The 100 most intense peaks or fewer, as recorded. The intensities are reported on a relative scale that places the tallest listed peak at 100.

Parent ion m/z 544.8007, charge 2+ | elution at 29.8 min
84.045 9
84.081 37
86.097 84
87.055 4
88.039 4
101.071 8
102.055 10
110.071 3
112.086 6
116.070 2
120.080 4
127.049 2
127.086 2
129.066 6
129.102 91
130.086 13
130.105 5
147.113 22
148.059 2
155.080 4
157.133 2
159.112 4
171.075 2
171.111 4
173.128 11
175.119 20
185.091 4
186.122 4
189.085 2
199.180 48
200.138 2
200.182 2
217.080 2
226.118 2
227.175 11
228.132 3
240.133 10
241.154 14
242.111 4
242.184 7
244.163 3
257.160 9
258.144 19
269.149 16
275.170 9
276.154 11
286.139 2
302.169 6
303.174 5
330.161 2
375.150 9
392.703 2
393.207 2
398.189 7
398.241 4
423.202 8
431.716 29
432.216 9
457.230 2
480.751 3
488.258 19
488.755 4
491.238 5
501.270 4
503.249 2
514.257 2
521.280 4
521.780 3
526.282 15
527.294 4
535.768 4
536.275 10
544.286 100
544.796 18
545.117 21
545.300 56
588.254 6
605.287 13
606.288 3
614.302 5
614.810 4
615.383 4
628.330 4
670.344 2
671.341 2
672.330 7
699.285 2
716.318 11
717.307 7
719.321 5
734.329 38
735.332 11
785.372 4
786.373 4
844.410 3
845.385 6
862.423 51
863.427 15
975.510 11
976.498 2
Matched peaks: {"147.113": "y1", "275.170": "y2", "605.287": "y5", "734.329": "y6", "862.423": "y7", "431.716": "y7^2", "975.510": "y8", "488.258": "y8^2", "227.175": "b2", "129.102": "y1-18", "130.086": "y1-17", "257.160": "y2-18", "258.144": "y2-17", "716.318": "y6-18", "717.307": "y6-17", "844.410": "y7-18", "423.202": "y7-17^2", "199.180": "a2", "544.796": "parent^2", "189.085": "int(SE-28)", "217.080": "int(SE)", "242.184": "int(LK)", "84.045": "imm. E-18", "84.081": "imm. K-17", "86.097": "imm. L/I", "87.055": "imm. N", "101.071": "imm. Q", "102.055": "imm. E", "130.105": "y1-18 isotope", "200.182": "a2 isotope", "432.216": "y7^2 isotope", "488.755": "y8^2 isotope", "606.288": "y5 isotope", "735.332": "y6 isotope", "863.427": "y7 isotope"}
Proposed peptide: ILKENSEQK
Assignment confidence: 99%
Chemical formula: C46H81N13O17
Calculated mass: 1087.5873 Da
Share of listed intensity explained: 57%
Bond coverage: 6 of 8
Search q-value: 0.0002
Measured neutral mass: 1087.587 Da
Order taken from the database: N5-E7

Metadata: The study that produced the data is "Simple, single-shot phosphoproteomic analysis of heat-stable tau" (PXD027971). Species in the dataset: Macaca mulatta and Rattus norvegicus. Heat-stable (boiled, high salt, beta-mercaptoethanol) brain lysate; DTT or TCEP reduction, iodoacetamide alkylation, trypsin digestion, C18 desalting; total or TiO2-enriched phosphopeptides; nanoAcquity C18 140 min gradient, Q Exactive Plus, top-20 DDA HCD. Recorded for this sample: material: dorsolateral prefrontal cortex; time: 19.5 years of age; age group: aged, low tau phosphorylation; extract: heat-stable fraction, total lysate (unenriched). The sample was digested using trypsin.